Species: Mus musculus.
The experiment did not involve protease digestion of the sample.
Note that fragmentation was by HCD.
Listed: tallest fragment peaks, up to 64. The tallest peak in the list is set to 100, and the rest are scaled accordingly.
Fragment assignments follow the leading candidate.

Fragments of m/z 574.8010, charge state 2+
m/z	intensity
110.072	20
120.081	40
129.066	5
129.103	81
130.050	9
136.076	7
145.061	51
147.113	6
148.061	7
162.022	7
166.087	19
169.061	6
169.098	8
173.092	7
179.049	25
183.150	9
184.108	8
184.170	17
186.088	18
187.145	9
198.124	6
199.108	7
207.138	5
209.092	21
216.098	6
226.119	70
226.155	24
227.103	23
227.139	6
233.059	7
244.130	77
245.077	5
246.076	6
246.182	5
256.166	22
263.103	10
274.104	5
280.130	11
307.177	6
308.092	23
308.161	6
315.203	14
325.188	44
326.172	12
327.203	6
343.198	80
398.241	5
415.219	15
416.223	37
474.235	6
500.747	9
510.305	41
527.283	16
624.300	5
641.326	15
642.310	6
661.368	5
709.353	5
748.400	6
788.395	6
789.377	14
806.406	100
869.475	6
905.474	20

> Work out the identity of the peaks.
166.09 y1+; 280.13 y2+; 709.35 y6+; 806.41 y7+; 905.47 y8+; 244.13 b2+; 343.20 b3+; 869.48 b8+; 263.10 y2-NH3+; 788.40 y7-H2O+; 789.38 y7-NH3+; 226.12 b2-H2O+; 227.10 b2-NH3+; 325.19 b3-H2O+; 326.17 b3-NH3+; 315.20 a3+; 173.09 internal TA; 226.16 internal PK; 327.20 internal PKT; 398.24 internal PKTA; 527.28 internal PKTAE; 641.33 internal PKTAEN; 120.08 imm F

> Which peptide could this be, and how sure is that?
#1 DKVPKTAENF	confident, 99%

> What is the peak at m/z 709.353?
It is y6+ at m/z 709.353: the last 6 residues (KTAENF), charge 1+.

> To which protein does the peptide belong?
Peptidyl-prolyl cis-trans isomerase A (Ppia, P17742), residues 27 to 36.